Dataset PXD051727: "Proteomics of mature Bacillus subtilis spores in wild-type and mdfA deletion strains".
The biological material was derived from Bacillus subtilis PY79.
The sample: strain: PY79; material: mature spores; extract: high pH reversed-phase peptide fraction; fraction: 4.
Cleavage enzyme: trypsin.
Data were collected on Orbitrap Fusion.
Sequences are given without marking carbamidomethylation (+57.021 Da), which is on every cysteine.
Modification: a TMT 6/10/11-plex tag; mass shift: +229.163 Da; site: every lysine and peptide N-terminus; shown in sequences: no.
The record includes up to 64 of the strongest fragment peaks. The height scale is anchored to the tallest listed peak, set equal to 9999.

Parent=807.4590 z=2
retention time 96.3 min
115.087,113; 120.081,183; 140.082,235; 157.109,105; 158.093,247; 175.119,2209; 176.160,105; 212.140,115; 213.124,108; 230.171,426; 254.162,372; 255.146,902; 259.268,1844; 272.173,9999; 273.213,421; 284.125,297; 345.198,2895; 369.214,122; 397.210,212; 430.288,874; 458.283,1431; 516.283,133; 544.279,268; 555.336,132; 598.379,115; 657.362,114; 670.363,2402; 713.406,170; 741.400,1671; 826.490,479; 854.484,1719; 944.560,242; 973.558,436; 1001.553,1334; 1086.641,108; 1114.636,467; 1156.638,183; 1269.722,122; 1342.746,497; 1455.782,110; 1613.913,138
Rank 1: DLPDALFIIDPR
Certainty: very strong
PTMs: only the fixed ones | Molecular formula: C72[13C]4H121N16[15N]O21 | Monoisotopic mass: 1612.9027 Da | Precursor mass error: +0.4 ppm | Protein's organism: Bacillus subtilis | Neutral mass: 1612.903 Da | Order not fixed by the main ion series: I9-D10
Ions assigned:
272.173  y2
345.198  b1
670.363  b4
175.119  y1
854.484  b6
741.400  b5
458.283  b2
1001.553  b7
255.146  y2-NH3
430.288  a2
1342.746  b10
826.490  a6
1114.636  b8
973.558  a7
230.171  intact tag
254.162  y2-H2O
284.125  int PDA
544.279  int PDALF
158.093  y1-NH3
944.560  y8
397.210  int LPDA
120.081  imm. F
1156.638  y10
713.406  a5
1613.913  precursor
555.336  b3
1269.722  y11
657.362  int PDALFI
1086.641  a8
157.109  y1-H2O